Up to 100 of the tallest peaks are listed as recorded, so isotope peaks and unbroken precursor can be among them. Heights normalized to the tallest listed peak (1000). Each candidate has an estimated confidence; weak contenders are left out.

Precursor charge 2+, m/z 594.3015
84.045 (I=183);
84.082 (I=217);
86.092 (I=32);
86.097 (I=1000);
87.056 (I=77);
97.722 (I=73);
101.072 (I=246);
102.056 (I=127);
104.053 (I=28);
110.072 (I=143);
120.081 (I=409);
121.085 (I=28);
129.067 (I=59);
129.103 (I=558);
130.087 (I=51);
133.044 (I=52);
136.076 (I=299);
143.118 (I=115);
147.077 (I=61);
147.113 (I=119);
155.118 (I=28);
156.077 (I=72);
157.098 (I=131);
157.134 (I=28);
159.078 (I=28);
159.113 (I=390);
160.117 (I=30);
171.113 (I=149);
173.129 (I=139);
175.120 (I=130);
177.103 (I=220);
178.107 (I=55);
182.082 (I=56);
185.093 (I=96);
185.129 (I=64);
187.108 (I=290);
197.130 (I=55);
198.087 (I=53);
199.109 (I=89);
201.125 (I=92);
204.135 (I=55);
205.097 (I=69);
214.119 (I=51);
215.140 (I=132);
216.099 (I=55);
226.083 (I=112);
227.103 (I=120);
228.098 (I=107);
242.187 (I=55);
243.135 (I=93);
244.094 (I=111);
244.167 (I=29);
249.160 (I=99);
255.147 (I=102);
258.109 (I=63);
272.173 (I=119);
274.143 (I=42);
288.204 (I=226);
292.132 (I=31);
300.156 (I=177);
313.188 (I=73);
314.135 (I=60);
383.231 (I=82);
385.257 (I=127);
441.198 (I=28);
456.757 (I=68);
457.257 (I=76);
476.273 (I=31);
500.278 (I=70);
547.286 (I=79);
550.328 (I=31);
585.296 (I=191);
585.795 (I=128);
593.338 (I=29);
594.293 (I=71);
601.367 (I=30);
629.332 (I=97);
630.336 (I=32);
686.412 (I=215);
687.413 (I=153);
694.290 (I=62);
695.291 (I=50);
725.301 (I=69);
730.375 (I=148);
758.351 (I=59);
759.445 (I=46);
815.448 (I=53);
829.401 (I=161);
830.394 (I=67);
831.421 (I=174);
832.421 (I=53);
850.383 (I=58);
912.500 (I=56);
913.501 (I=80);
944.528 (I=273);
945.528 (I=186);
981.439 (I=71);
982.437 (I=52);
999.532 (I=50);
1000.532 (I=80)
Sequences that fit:
#1 QDLTTEDIPR	high
Precursor mass error: +4.6 ppm
Intensity explained: 28%
Bond coverage: 8 of 9
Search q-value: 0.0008
Species: Nematostella vectensis
Measured neutral mass: 1186.588 Da
Peak annotations: 86.097 imm L/I | 101.072 a1 | 585.296 parent-H2O 2+ | 84.045 imm E-H2O | 831.421 y7 | 730.375 y6 | 175.120 y1 | 585.795 parent-H2O 2+ M+1 | 385.257 y3 | 102.056 imm E | 272.173 y2 | 226.083 b2-H2O | 244.094 b2 | 255.147 y2-NH3 | 629.332 y5 | 500.278 y4 | 216.099 a2 | 832.421 y7 M+1 | 630.336 y5 M+1 | 441.198 b4-NH3

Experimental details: Sampled organism(s): Nematostella vectensis. Three female polyps per tube frozen in liquid nitrogen, lysed in 8 M urea/400 mM ammonium bicarbonate, centrifuged, BCA assay; 10 µg protein analysed by LC-MS/MS on Q Exactive Plus, label-free quantification, technical triplicates. Conditions of this sample: material: whole polyps (3 females pooled); strain: North Carolina population; treatment: control (20 °C, normal conditions). Proteins were cut into peptides with trypsin. For these spectra the fragmentation method was HCD.